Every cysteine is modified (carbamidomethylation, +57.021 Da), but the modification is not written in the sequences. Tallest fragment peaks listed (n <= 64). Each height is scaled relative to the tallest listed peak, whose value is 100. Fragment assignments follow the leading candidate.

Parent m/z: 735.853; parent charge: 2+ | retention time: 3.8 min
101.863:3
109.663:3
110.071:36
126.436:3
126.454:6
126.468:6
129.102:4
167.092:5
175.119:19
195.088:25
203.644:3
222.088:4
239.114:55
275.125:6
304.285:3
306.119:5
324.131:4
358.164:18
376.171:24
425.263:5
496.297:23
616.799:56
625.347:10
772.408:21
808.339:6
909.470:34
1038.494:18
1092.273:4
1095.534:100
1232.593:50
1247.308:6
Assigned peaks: {"y1 +R": 175.119, "y3 +HI": 425.263, "y4 +A": 496.297, "y5 +E": 625.347, "y6 +F": 772.408, "y7 +H": 909.470, "y9 +GE": 1095.534, "y10 +H": 1232.593, "y10^2": 616.799, "b2 +TH": 239.114, "b3 +H": 376.171, "b3-H2O": 358.164, "internal-HG-CO": 167.092, "internal-HG": 195.088, "internal-HH": 275.125, "internal-HGE-H2O": 306.119, "internal-HGE": 324.131, "imm(H)": 110.071}
Interpretation: THHGEHFEAHIR
Estimated confidence: 99%
Modifications: none | Chemical formula: C64H91N23O18 | Monoisotopic mass: 1469.6912 Da | Explained intensity: 88% | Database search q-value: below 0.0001 | Protein: glucokinase (SMACR_01265, A0A8S8ZXR2) | Residues: 322-333 | Order taken from the database: T1-H2, G4-E5, H10-I11

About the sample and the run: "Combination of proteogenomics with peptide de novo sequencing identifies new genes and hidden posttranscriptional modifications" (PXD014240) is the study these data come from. Derived from Sordaria macrospora. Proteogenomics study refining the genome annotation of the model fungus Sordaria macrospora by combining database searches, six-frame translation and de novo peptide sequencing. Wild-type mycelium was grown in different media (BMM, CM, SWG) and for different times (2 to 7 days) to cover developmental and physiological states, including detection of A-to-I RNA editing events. Sample conditions: strain: R19027 (wild type); genotype: wild type; genome: PRJNA391581; material: mycelium; time: 7 days; medium: BMM liquid medium; method: trypsin digestion, pH 8. Proteolysis was carried out with trypsin.